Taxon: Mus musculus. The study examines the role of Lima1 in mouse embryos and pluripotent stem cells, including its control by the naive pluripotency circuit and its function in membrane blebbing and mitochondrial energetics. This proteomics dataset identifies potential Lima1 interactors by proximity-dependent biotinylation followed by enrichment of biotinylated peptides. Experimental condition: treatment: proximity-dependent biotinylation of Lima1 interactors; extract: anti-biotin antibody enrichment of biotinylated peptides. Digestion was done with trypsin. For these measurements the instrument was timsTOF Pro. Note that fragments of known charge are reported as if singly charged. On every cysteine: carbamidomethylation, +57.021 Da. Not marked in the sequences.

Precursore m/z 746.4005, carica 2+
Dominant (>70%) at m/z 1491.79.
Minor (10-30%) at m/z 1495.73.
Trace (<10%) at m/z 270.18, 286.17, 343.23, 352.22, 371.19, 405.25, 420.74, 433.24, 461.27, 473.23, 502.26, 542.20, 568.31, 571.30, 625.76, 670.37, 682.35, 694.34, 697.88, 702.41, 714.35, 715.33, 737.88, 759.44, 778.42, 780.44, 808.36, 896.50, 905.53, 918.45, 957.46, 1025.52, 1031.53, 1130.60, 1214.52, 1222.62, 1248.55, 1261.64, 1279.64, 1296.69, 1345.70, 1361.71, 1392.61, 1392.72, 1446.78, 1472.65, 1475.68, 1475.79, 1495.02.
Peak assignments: 1491.79 -> parent; 1279.64 -> y11; 1392.72 -> y12; 896.50 -> y8; 405.25 -> a4; 918.45 -> b8; 737.88 -> parent-NH3++; 270.18 -> b3; 1031.53 -> b9; 1130.60 -> b10; 461.27 -> y4; 1261.64 -> y11-H2O; 702.41 -> y6; 759.44 -> y7; 1345.70 -> b12; 1222.62 -> y10; 433.24 -> b4
Interpretation: VLGYYHGQIVQSK, 99%
PTMs: none | Calculated mass: 1490.7882 Da | Protein: Cytoskeleton-associated protein 2 (Ckap2, Q3V1H1) | Protein's organism: Mus musculus